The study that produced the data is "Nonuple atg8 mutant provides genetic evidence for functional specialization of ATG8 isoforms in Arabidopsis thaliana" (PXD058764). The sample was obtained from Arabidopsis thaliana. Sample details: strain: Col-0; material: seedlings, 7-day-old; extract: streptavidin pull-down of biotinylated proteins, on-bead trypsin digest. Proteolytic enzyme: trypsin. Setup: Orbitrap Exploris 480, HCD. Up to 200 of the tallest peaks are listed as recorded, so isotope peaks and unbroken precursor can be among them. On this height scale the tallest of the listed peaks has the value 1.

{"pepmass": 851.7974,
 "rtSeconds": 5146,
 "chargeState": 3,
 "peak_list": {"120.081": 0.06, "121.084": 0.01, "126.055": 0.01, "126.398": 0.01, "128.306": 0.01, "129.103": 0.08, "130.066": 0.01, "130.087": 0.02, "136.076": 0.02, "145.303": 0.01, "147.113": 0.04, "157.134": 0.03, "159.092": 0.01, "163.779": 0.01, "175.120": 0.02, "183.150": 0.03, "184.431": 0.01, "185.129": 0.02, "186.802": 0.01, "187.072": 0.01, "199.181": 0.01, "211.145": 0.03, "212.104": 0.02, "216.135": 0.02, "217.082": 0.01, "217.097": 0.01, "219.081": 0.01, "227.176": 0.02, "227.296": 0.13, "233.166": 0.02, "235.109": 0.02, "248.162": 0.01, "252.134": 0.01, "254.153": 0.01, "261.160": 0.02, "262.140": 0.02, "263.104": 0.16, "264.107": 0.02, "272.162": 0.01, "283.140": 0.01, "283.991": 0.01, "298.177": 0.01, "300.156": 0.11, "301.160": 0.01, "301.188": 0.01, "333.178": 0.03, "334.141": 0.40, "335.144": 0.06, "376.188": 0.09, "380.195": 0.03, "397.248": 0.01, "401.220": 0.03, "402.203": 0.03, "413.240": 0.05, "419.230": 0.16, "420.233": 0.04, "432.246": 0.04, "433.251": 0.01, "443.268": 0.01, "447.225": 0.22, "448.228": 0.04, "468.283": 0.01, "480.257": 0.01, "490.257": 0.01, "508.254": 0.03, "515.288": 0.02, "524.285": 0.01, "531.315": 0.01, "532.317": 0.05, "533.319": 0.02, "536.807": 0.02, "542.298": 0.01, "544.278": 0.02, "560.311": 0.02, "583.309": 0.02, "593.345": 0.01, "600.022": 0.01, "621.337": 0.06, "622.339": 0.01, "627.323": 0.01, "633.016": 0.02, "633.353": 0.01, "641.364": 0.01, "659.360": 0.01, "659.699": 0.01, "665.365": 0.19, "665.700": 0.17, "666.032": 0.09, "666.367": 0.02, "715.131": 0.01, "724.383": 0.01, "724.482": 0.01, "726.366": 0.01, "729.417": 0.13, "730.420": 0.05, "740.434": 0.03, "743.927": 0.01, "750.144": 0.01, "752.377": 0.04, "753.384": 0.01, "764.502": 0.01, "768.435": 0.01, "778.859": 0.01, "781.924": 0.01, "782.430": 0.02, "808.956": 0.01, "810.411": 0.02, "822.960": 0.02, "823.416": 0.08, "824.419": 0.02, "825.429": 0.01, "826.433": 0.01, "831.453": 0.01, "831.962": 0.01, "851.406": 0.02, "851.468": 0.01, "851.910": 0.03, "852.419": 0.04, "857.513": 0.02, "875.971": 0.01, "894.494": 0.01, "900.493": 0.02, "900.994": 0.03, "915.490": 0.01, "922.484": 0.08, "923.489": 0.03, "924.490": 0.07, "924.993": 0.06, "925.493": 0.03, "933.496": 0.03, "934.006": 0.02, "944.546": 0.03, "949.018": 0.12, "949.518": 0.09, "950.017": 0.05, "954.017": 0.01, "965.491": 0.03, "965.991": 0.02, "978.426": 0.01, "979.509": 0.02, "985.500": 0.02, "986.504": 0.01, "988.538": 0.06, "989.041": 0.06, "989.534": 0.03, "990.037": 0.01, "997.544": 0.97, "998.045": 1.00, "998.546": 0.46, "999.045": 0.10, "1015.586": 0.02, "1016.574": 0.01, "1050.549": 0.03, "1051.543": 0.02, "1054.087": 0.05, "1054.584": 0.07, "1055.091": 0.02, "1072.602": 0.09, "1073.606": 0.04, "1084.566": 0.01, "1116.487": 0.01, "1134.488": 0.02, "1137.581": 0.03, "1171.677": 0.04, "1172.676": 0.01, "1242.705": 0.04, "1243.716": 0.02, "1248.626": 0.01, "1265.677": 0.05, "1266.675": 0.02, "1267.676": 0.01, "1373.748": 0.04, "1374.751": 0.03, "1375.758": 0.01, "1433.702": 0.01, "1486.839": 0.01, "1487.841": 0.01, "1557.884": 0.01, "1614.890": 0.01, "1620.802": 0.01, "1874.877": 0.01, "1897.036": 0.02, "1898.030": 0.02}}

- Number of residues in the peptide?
  Residue count: 26.

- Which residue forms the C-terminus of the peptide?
  Lysine, written K.

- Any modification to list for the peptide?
  No.

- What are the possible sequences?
  - FDAILPPGQGAIMAVGASKPTVVADK (99%)

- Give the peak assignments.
  147.113 (y1) | 262.140 (y2) | 333.178 (y3) | 432.246 (y4) | 531.315 (y5) | 729.417 (y7) | 857.513 (y8) | 944.546 (y9) | 1015.586 (y10) | 1072.602 (y11) | 536.807 (y11^2) | 1171.677 (y12) | 1242.705 (y13) | 1373.748 (y14) | 1486.839 (y15) | 743.927 (y15^2) | 1557.884 (y16) | 1614.890 (y17) | 900.493 (y19^2) | 1897.036 (y20) | 949.018 (y20^2) | 997.544 (y21^2) | 1054.087 (y22^2) | 263.104 (b2) | 334.141 (b3) | 447.225 (b4) | 560.311 (b5) | 129.103 (y1-H2O) | 130.087 (y1-NH3) | 1054.584 (y11-H2O) | 988.538 (y21-H2O^2) | 542.298 (b5-H2O) | 235.109 (a2) | 419.230 (a4) | 532.317 (a5) | 157.134 (internal AI-CO) | 183.150 (internal LP-CO) | 185.129 (internal AI) | 187.072 (internal DA) | 199.181 (internal IL-CO) | 211.145 (internal LP) | 216.135 (internal SK) | 227.176 (internal IL) | 252.134 (internal PPG) | 283.140 (internal PGQ) | 298.177 (internal PTV) | 300.156 (internal DAI) | 380.195 (internal PPGQ) | 397.248 (internal PTVV) | 413.240 (internal DAIL) | 468.283 (internal PTVVA) | 508.254 (internal PPGQGA) | 524.285 (internal PGQGAI) | 583.309 (internal PTVVAD) | 120.081 (imm F) | 121.084 (imm F+i) | 264.107 (b2+i) | 301.160 (internal DAI+i) | 335.144 (b3+i) | 420.233 (a4+i) | 433.251 (y4+i) | 448.228 (b4+i) | 533.319 (a5+i) | 730.420 (y7+i) | 900.994 (y19^2+i) | 949.518 (y20^2+i) | 950.017 (y20^2+2i) | 989.041 (y21-H2O^2+i) | 989.534 (y21-H2O^2+2i) | 990.037 (y21-H2O^2+3i) | 998.045 (y21^2+i) | 998.546 (y21^2+2i) | 999.045 (y21^2+3i) | 1073.606 (y11+i) | 1172.676 (y12+i) | 1243.716 (y13+i) | 1374.751 (y14+i) | 1375.758 (y14+2i) | 1487.841 (y15+i) | 1898.030 (y20+i)

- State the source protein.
  Dihydrolipoyllysine-residue acetyltransferase component 4 of pyruvate dehydrogenase complex, chloroplastic (LTA2, Q9SQI8), residues 410 to 435 (not unique: other genes encoding it, 2).

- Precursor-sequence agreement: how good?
  Calculated m/z: 851.7964; error: +1.2 ppm.